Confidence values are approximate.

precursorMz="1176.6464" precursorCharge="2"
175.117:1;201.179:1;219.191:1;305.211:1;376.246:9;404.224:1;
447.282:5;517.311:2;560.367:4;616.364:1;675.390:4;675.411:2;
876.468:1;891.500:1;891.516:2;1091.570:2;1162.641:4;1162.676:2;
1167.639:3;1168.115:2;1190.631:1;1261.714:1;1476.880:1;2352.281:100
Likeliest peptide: [iTRAQ8plex]-AAIDSNSQVGTIFQVLQTR
Confidence: very high, 99%
Modified residues: an iTRAQ 8-plex tag on the N-terminus
Theoretical neutral mass: 2351.2752 Da
Precursor mass error: +1.3 ppm
Explained intensity: 28%
Cleavages seen: 12 of 18
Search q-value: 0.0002
Order not shown by the fragments: S5-N6, S7-Q8, G10-I12, F13-Q14, Q17-T18
Annotation:
175.117:1 y1;201.179:1 none;219.191:1 none;305.211:1 whole tag;376.246:9 b1;404.224:1 y3;
447.282:5 b2;517.311:2 y4;560.367:4 b3;616.364:1 y5;675.390:4 b4;675.411:2 none;
876.468:1 b6;891.500:1 y7;891.516:2 none;1091.570:2 b8;1162.641:4 y10;1162.676:2 none;
1167.639:3 parent-H2O++;1168.115:2 parent-NH3++;1190.631:1 b9;1261.714:1 y11;1476.880:1 none;2352.281:100 none

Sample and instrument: The origin of the sample is Arachis hypogaea. Experimental condition: run type: fraction series; material: shell; extract: high-pH reversed-phase peptide fraction; itraq channels: mixed treatment conditions. The peptides result from digestion with trypsin. Mass spectrometer used: TripleTOF 5600.